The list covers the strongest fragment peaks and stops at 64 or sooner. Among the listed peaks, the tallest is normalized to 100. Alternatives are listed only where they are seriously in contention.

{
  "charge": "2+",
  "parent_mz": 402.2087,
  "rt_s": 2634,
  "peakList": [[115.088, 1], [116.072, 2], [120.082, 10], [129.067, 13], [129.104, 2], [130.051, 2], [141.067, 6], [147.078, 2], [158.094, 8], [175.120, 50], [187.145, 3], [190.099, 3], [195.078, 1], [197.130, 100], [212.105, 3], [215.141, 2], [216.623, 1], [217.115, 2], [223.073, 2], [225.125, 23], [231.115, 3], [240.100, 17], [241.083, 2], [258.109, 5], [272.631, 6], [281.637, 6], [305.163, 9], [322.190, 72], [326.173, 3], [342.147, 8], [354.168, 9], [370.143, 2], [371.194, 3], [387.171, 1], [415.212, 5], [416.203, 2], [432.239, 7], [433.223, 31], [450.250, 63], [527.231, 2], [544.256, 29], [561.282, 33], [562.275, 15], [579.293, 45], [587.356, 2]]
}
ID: [Gln->pyro-Glu]-QLEQFR (highly likely)
Molecular formula: C36H54N10O11
Matched intensity: 80%
Neutral mass: 802.403 Da
Residues whose order the peaks leave open: Q1-L2
Fragment assignments: 120.082 = imm(F) | 158.094 = y1-NH3 | 175.120 = y1 | 197.130 = a2 | 225.125 = b2 | 240.100 = internal-EQ-H2O | 258.109 = internal-EQ | 281.637 = y4-NH3^2 | 305.163 = y2-NH3 | 322.190 = y2 | 326.173 = a3 | 354.168 = b3 | 371.194 = internal-LEQ | 432.239 = y3-H2O | 433.223 = y3-NH3 | 450.250 = y3 | 561.282 = y4-H2O | 579.293 = y4

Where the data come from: Material from Homo sapiens was analysed. Fragmented by HCD.